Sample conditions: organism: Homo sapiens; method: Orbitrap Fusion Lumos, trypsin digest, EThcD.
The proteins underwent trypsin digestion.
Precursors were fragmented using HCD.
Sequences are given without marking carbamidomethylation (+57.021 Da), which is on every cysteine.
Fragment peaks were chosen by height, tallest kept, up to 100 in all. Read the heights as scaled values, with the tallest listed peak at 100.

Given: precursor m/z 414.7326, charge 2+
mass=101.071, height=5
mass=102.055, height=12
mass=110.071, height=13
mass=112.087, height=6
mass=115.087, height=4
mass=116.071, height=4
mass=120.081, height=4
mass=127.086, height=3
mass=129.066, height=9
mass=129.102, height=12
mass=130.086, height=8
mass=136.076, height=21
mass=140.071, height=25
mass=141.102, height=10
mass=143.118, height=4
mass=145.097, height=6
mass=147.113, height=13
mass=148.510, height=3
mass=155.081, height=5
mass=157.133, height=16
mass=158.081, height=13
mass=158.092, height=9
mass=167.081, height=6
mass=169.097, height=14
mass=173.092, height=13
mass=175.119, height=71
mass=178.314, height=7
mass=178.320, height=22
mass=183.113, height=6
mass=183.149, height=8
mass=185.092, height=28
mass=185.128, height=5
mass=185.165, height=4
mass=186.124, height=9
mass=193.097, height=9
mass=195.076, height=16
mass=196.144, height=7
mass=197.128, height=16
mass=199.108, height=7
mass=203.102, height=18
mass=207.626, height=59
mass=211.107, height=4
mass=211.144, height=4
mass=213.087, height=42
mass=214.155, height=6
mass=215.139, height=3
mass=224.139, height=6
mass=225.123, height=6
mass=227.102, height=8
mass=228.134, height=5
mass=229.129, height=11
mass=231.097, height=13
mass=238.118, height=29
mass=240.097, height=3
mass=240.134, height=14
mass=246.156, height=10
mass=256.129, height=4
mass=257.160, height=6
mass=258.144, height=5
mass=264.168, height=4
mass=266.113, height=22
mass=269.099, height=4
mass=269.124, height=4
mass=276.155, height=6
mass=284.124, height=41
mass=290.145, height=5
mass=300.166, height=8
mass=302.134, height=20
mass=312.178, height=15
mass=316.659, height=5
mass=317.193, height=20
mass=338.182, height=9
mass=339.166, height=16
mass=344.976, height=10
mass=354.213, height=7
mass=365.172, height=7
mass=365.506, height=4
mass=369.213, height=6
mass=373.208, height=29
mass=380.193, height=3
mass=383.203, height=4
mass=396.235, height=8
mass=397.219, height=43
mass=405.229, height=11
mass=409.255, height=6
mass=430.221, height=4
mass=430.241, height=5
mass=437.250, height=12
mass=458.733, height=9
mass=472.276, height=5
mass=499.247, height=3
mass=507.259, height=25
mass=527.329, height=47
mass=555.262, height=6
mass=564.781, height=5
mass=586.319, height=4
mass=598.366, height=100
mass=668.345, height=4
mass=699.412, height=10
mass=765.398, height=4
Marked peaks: a1+ = 102.055 | imm R-NH3 = 112.087 | internal PA-CO = 141.102 | internal TA-CO = 145.097 | internal TA-H2O = 155.081 | internal AL-CO = 157.133 | y1-NH3+ = 158.092 | internal PA = 169.097 | internal TA = 173.092 | y1+ = 175.119 | internal LP-CO = 183.149 | internal AL = 185.128 | a2+ = 203.102 | y4++ = 207.626 | internal LP = 211.144 | b2-H2O+ = 213.087 | y2-NH3+ = 229.129 | b2+ = 231.097 | internal PAA = 240.134 | y2+ = 246.156 | y5++ = 264.168 | b3-H2O+ = 284.124 | y3-NH3+ = 300.166 | b3+ = 302.134 | y3+ = 317.193 | y4-H2O+ = 396.235 | y4-NH3+ = 397.219 | y5+ = 527.329 | y6+ = 598.366 | y7+ = 699.412
Candidate: ETALPAAR
Assignment confidence: 99%
Monoisotopic mass: 827.4501 Da
Precursor error: +0.6 ppm
Share of listed intensity explained: 51%
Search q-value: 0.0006
Order not shown by the fragments: none